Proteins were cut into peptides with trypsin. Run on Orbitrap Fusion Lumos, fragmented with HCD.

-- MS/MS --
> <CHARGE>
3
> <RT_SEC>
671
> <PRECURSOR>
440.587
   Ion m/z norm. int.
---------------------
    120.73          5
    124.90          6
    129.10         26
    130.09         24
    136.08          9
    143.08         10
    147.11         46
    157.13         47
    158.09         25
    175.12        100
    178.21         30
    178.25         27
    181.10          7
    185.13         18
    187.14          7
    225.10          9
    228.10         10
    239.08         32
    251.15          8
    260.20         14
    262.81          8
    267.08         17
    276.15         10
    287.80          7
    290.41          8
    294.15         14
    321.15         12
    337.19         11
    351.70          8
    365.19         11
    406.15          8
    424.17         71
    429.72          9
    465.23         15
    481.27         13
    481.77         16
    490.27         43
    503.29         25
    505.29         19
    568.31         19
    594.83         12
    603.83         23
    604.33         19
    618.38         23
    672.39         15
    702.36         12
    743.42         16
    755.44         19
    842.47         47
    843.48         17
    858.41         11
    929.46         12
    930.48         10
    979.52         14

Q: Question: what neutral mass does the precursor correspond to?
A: 1318.739 Da. Working: subtract the proton mass 1.00728 from the m/z, then multiply by 3.

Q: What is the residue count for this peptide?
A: Residue count: 13.

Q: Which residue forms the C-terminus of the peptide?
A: That is lysine (K).

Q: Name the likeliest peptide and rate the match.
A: LAGVHSHLGSTIK
Probability: 99%

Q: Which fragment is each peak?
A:
129.10: y1-H2O
130.09: y1-NH3
147.11: y1
157.13: a2
185.13: b2
260.20: y2
294.15: GVH internal
365.19: AGVH internal
481.27: y9-H2O(2+)
481.77: y9-H2O(2+) 13C
490.27: y9(2+)
505.29: y5
568.31: y11(2+)
594.83: y12-H2O(2+)
603.83: y12(2+)
618.38: y6
702.36: b7
755.44: y7
842.47: y8
979.52: y9

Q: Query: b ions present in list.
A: b2 and b7.

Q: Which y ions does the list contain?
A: y1, y2, y5, y6, y7, y8, y9, y11 and y12.